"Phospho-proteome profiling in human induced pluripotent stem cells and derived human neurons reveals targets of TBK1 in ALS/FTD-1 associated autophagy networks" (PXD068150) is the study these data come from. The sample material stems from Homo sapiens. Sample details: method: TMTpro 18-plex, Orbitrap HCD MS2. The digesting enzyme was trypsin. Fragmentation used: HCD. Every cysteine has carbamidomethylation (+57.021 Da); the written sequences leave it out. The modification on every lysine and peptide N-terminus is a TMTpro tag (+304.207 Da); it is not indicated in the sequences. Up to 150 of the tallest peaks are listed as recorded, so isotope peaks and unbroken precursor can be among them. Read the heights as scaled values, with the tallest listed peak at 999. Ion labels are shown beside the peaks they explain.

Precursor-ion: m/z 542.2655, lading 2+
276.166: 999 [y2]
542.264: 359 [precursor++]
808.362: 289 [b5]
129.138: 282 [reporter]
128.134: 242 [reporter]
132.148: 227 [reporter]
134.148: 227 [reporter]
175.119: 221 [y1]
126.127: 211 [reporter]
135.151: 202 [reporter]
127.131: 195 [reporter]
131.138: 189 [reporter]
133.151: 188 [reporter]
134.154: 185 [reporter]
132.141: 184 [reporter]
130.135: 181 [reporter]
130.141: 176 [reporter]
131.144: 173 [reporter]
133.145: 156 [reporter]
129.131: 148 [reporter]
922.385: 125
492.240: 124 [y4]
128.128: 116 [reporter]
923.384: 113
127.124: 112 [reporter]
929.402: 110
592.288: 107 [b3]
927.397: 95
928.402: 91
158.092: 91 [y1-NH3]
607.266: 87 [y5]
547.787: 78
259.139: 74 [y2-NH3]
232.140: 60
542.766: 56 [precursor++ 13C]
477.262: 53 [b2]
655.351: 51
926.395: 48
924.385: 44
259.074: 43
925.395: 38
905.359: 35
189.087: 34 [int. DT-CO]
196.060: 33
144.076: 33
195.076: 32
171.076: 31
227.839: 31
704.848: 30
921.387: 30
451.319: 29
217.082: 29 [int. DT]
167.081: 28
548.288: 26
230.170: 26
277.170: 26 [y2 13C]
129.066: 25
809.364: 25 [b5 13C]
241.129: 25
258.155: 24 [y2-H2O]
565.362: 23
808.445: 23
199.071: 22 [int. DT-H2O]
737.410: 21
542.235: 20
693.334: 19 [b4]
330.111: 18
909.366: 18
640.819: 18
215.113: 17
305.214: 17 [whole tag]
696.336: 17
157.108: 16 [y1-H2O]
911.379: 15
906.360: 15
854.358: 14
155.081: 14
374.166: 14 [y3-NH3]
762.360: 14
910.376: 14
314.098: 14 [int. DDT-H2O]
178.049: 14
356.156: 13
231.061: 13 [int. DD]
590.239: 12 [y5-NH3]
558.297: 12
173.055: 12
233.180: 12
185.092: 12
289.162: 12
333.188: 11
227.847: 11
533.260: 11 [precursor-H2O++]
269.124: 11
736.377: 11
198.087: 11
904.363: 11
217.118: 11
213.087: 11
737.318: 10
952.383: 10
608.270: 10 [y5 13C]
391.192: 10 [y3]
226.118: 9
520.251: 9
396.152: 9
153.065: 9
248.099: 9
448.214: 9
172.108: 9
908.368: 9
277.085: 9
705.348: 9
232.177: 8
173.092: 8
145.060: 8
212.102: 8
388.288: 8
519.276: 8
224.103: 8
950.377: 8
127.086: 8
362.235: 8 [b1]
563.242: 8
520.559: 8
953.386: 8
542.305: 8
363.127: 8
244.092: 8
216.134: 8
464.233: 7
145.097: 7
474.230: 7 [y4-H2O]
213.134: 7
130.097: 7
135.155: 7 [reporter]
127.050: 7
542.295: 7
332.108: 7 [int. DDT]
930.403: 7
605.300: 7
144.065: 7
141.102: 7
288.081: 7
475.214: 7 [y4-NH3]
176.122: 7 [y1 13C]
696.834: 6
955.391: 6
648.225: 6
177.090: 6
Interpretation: GDDTDTR
How sure: 0.98
Competing matches: none
Formula: C36[13C]7H71N11[15N]2O19
Mass error: -0.0 ppm
Share of listed intensity explained: 75%
Bonds covered: 6 of 6
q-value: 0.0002
Protein's organism: Homo sapiens
Stretches of unproven order: none